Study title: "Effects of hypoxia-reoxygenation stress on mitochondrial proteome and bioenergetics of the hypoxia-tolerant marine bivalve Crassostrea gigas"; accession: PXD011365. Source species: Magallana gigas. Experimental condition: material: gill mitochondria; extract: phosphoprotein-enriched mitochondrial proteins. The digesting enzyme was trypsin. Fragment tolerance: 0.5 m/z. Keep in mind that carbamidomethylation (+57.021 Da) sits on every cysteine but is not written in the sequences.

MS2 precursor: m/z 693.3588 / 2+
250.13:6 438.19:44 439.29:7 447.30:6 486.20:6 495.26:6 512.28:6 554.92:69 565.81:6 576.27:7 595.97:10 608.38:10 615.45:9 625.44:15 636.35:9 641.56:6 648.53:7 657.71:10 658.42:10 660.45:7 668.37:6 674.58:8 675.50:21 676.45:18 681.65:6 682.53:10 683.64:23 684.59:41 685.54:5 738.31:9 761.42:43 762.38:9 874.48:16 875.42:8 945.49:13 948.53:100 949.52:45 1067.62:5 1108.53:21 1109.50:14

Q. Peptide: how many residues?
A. Residues: 14.

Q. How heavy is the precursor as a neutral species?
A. Mass (neutral) 1384.703 Da, computed as (m/z − 1.00728) × 2.

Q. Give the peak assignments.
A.
  438.19 y8++
  447.30 y4
  495.26 b6-NH3
  512.28 b6
  565.81 y11++
  576.27 y5
  608.38 b7-NH3
  615.45 y12++
  625.44 b7
  682.53 b8
  684.59 precursor-H2O++
  761.42 y7
  762.38 y7 M+1
  874.48 y8
  875.42 y8 M+1
  945.49 y9
  1067.62 b11

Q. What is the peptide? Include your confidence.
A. {"GVVNAALGQEQGSR": "almost certain"}

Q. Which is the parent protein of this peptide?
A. Tetratricopeptide repeat protein 26 (CGI_10018228, K1QQF9), residues 2433 to 2446 (shared; other genes: 1).

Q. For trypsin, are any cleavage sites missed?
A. None present.

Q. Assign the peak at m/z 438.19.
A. The peak at m/z 438.19 is the ion y8++, which here means the last 8 residues (LGQEQGSR), charge 2+.

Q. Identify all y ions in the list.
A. y4, y5, y7, y8, y9, y11 and y12.